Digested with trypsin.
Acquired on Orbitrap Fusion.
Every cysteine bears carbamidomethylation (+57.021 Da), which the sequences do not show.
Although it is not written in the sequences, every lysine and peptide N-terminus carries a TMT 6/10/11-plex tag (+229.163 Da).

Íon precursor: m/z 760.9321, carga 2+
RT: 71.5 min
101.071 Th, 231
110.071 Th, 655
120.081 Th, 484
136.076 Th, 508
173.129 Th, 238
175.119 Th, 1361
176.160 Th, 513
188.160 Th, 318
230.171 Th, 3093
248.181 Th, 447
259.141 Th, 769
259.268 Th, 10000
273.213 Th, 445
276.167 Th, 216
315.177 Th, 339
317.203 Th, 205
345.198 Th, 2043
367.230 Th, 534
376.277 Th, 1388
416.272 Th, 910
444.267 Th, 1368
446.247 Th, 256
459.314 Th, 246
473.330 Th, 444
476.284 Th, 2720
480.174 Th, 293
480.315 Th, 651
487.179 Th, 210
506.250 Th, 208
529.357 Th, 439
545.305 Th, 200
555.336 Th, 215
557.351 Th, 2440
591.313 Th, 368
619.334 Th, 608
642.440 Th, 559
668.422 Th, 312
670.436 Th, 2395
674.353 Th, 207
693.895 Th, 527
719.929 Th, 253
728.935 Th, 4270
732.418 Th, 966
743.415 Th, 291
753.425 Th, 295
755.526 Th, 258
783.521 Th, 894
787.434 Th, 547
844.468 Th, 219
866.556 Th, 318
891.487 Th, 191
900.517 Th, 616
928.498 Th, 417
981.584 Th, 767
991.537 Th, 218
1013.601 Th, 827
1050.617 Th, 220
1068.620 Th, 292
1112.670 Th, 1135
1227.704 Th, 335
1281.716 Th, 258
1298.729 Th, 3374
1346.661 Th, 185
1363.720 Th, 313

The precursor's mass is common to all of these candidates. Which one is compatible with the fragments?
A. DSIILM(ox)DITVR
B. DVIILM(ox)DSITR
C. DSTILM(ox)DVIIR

Answer: B

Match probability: 99%
What each peak is: y_1 = 175.119 | tag ion = 230.171 | y_2-17 = 259.141 | y_2 = 276.167 | a_1 = 317.203 | b_1 = 345.198 | a_2 = 416.272 | b_2 = 444.267 | y_4 = 476.284 | a_3 = 529.357 | b_3 = 557.351 | y_5 = 591.313 | a_4 = 642.440 | b_4 = 670.436 | y_6-64 = 674.353 | parent-64(2+) = 728.935 | a_5 = 755.526 | b_5 = 783.521 | y_7-64 = 787.434 | b_6-64 = 866.556 | y_8-64 = 900.517 | b_7-64 = 981.584 | y_9-64 = 1013.601 | b_8-64 = 1068.620 | y_10-64 = 1112.670